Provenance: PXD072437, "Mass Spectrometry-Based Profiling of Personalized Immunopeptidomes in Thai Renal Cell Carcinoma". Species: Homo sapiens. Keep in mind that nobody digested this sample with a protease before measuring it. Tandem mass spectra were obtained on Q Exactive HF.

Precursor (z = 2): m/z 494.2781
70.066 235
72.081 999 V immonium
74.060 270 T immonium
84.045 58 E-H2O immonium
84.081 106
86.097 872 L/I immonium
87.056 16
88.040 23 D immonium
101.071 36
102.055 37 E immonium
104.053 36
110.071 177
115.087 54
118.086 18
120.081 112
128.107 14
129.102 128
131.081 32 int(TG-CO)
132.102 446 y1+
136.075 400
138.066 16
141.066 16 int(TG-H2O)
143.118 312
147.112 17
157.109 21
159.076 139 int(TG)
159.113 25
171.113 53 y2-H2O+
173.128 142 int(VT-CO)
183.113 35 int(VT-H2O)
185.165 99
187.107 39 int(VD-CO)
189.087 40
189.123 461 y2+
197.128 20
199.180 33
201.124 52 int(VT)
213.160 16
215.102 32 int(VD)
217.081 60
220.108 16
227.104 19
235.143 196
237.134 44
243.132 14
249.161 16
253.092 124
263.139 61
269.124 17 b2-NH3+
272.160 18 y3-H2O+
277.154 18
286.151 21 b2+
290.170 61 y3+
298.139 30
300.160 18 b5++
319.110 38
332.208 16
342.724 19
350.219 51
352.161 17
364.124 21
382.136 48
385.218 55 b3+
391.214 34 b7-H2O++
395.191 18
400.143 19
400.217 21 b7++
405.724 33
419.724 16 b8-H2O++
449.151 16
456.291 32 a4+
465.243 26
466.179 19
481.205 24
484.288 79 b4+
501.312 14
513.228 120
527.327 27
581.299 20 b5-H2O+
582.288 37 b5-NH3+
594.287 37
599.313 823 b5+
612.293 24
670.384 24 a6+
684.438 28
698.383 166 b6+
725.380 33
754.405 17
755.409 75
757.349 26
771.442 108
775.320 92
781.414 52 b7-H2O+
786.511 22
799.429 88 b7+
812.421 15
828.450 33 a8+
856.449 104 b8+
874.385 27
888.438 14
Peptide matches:
* REVVDVTGL | 0.99
Modified residues: none
Calculated mass: 986.5397 Da
Intensity explained: 60%
Bonds covered: 7 of 8
Protein match: Hepatocyte nuclear factor 1-beta (HNF1B, P35680)
Location: 137-145
Observed mass: 986.542 Da